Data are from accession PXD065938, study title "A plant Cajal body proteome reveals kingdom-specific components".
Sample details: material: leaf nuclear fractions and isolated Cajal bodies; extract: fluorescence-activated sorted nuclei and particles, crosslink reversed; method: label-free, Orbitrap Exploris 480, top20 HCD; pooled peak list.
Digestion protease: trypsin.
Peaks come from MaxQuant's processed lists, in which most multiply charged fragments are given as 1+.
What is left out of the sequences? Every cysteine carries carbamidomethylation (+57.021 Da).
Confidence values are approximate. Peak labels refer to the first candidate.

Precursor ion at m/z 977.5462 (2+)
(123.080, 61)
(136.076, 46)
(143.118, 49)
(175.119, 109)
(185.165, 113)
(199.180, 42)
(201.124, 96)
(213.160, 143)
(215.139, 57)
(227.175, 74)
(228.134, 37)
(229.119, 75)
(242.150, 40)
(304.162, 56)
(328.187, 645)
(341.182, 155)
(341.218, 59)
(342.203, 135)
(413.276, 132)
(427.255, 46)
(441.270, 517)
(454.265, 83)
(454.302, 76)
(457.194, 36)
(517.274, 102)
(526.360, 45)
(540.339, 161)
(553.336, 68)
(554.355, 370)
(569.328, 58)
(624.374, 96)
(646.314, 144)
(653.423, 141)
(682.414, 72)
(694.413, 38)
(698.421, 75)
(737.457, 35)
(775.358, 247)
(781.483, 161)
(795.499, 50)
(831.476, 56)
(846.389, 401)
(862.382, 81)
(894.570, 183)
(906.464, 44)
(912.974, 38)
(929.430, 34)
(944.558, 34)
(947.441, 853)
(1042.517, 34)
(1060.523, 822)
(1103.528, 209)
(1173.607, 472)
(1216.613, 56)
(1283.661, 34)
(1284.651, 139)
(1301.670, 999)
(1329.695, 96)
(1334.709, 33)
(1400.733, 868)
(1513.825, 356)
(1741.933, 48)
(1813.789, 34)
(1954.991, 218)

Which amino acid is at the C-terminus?
Arginine (R)

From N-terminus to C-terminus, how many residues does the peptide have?
Peptide length = 17 residues.

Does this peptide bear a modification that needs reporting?
Nope.

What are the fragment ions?
- 175.119: y1 +R
- 304.162: y2 +E
- 517.274: y4 +NV
- 646.314: y5 +E
- 775.358: y6 +E
- 846.389: y7 +A
- 947.441: y8 +T
- 1060.523: y9 +L
- 1173.607: y10 +L
- 1301.670: y11 +Q
- 1400.733: y12 +V
- 1513.825: y13 +L
- 1741.933: y15 +DI
- 213.160: b2 +IV
- 328.187: b3 +D
- 441.270: b4 +I
- 554.355: b5 +L
- 653.423: b6 +V
- 781.483: b7 +Q
- 894.570: b8 +L
- 929.430: y8-18
- 1042.517: y9-18
- 1283.661: y11-18
- 1284.651: y11-17
- 185.165: a2
- 413.276: a4
- 526.360: a5
- 199.180: internal-IL-28
- 201.124: internal-DI-28
- 215.139: internal-LT
- 227.175: internal-IL
- 228.134: internal-VQ
- 229.119: internal-DI
- 242.150: internal-QL
- 341.218: internal-LVQ
- 342.203: internal-DIL
- 454.302: internal-ILVQ

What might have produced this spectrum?
IVDILVQLLTAEENVER
Reliability: 99%

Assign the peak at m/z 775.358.
The signal at m/z 775.358 corresponds to y6, namely the last 6 residues (EENVER), charge 1+.